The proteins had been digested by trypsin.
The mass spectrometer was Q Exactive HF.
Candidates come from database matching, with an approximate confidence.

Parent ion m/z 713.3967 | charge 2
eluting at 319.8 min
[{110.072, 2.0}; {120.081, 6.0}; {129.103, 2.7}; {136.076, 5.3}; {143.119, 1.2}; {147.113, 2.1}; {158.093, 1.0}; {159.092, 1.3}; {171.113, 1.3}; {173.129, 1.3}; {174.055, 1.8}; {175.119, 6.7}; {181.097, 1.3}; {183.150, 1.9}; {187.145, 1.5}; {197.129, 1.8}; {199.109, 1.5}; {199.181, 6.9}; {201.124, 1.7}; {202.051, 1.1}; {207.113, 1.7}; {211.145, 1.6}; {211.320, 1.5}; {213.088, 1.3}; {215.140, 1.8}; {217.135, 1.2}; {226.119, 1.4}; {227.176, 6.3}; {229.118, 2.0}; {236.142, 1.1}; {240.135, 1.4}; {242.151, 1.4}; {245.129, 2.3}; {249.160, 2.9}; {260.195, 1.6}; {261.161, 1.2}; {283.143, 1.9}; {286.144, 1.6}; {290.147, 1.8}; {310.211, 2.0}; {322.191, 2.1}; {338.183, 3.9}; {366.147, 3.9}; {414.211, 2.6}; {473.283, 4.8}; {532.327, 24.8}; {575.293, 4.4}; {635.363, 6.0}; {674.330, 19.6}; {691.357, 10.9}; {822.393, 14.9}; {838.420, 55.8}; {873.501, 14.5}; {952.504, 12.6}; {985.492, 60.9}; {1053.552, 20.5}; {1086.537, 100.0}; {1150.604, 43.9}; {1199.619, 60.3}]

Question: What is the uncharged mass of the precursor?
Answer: In daltons, 1424.779, from (m/z − 1.00728) × 2.

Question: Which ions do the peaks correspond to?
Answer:
175.119: y1 +R
473.283: y4 +LGQ
691.357: y5 +W(diox)
838.420: y6 +F
985.492: y7 +F
1086.537: y8 +T
1199.619: y9 +L
227.176: b2 +LL
158.093: y1-17
674.330: y5-17
199.181: a2
143.119: int(LG-28)
171.113: int(LG)
187.145: int(LT-28)
197.129: int(LT-18)
215.140: int(LT)
366.147: int(FW(diox))
120.081: immonium F
159.092: immonium W

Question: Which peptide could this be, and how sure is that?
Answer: LLLTFFW(diox)LGQR
Conf.: strong, 90%

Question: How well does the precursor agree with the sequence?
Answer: Using the theoretical m/z of 713.3981, one obtains an error of -1.9 ppm.